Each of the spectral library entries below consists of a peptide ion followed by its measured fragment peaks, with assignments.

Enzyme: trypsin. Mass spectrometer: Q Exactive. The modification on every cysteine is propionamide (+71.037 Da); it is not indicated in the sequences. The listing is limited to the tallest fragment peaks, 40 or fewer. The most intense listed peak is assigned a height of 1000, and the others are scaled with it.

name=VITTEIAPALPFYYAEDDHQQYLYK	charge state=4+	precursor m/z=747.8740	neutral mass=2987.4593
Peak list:
120.081/809 "imm F", 129.102/395 "y1-H2O", 130.087/237 "y1-NH3", 136.076/1000 "imm Y", 141.102/268 "internal AP-CO"
147.113/367 "y1", 169.097/840 "internal AP", 185.092/291, 185.165/839 "a2", 213.160/418 "b2"
217.134/974 "internal PF-CO", 245.129/936 "internal PF", 282.181/339 "internal IAP", 310.177/593 "y2", 314.135/266 "internal TTE-H2O"
332.145/240 "internal TTE", 408.192/481 "internal PFY", 445.230/216 "internal ITTE", 544.300/370 "b5", 586.325/216 "y4"
615.336/210, 657.385/226 "b6", 660.638/236 "y15+++", 660.970/378 "y15+++ isotope", 661.291/262 "y10-NH3++"
705.320/255 "y11++", 705.824/282 "y11++ isotope", 728.422/331 "b7", 786.852/454 "y12++", 844.441/589
868.382/613 "y13++", 925.514/578, 941.922/309 "y14++", 959.469/346, 979.505/211 "y7"
990.447/896 "y15++", 1024.579/379, 1338.597/234 "y10", 1409.632/320 "y11", 1572.692/231 "y12"
Confidence: 0.99

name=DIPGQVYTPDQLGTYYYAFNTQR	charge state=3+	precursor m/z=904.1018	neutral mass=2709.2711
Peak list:
101.071/114 "imm Q", 110.072/97, 120.081/176 "imm F", 129.103/82, 136.076/1000 "imm Y"
159.092/139, 175.119/198 "y1", 201.124/323 "a2", 211.144/77 "internal IP", 230.114/90 "internal TQ"
237.123/104, 283.140/499 "internal PGQ", 299.139/136, 341.146/248 "internal PDQ", 354.214/111
382.209/300 "internal PGQV", 404.227/101 "y3", 447.262/131, 454.228/79 "internal PDQL", 518.270/235 "y4"
545.273/220 "internal PGQVY", 594.287/114, 628.308/146, 646.321/235 "internal PGQVYT", 665.337/401 "y5"
719.354/78 "y6-NH3", 736.374/625 "y6", 858.405/109, 874.432/87 "b8", 899.439/771 "y7"
901.454/120, 972.525/86, 986.461/136, 1062.502/565 "y8", 1225.564/235 "y9"
1239.605/127, 1326.616/91 "y10", 1365.623/83 "y11-H2O", 1366.619/88 "y11-NH3", 1383.635/307 "y11"
Confidence: 0.99

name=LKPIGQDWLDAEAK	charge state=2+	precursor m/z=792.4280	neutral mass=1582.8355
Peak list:
101.072/74 "imm Q", 110.072/101, 120.081/96, 129.103/1000 "y1-H2O", 130.087/70 "y1-NH3"
136.076/148, 147.113/127 "y1", 159.092/176 "imm W", 175.119/143, 183.150/512
200.140/154 "y2-H2O", 201.124/89 "y2-NH3", 211.145/195, 218.150/167 "y2", 228.135/146
242.187/96 "b2", 266.151/49, 268.166/59 "internal PIG", 272.160/66, 284.162/59
327.203/74, 367.237/51, 398.242/62, 418.230/105 "y4", 449.241/102
511.253/58 "internal PIGQD", 533.258/77 "y5", 646.340/65 "y6", 671.836/349 "y12++", 703.341/64
735.883/58 "y13++", 832.422/96 "y7", 925.443/73, 947.444/75 "y8", 1088.535/92
1132.528/317 "y10", 1187.606/49, 1245.618/60 "y11", 1258.655/53, 1342.667/224 "y12"
Confidence: 0.99

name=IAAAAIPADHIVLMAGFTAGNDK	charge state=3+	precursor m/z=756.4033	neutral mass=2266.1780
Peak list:
110.072/228 "imm H", 120.081/753 "imm F", 143.082/319 "internal AA", 157.134/734 "a2", 159.091/234
175.119/227, 185.129/1000 "b2", 188.103/238, 200.103/164, 214.119/606 "internal AAA"
216.098/221, 256.166/506 "b3", 285.158/550 "internal AAAA", 299.207/209 "a4", 327.203/349 "b4"
359.205/284, 398.241/337 "b5", 421.183/370 "internal PADH", 433.205/245 "y4", 474.230/167
504.243/238 "y5", 534.269/354 "internal PADHI", 544.278/191, 605.289/245 "y6", 621.302/279
633.336/318 "internal PADHIV", 678.397/173, 746.422/248, 747.400/281, 768.369/258
809.380/375 "y8", 878.937/480 "y17++", 879.440/681 "y17++ isotope", 880.420/384 "y9", 1011.460/301 "y10"
1094.590/262, 1124.539/307 "y11", 1223.608/372 "y12", 1237.549/272, 1312.687/175
Confidence: 0.99

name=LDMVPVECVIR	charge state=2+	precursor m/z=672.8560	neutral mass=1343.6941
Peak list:
102.055/39 "imm E", 104.053/382 "imm M", 110.072/36, 120.081/144, 124.039/41
136.076/30, 145.061/27, 169.134/57 "internal VP-CO", 170.045/70, 175.119/86 "y1"
187.072/76, 197.129/46 "internal VP", 201.124/69 "a2", 203.121/82, 204.099/62
213.160/30 "internal VI", 218.326/40, 229.118/278 "b2", 233.165/27, 243.133/34
247.075/34 "internal DM", 276.167/158, 301.115/29, 332.164/28 "a3", 360.159/236 "b3"
431.235/33, 443.744/117 "y7++", 552.260/32, 561.319/65 "y4", 664.344/30 "parent-NH3++"
690.361/87 "y5", 779.369/49, 780.370/55, 789.428/51 "y6", 878.432/51
879.441/92, 886.482/1000 "y7", 985.555/55 "y8", 992.531/31, 1067.624/55
Confidence: 0.99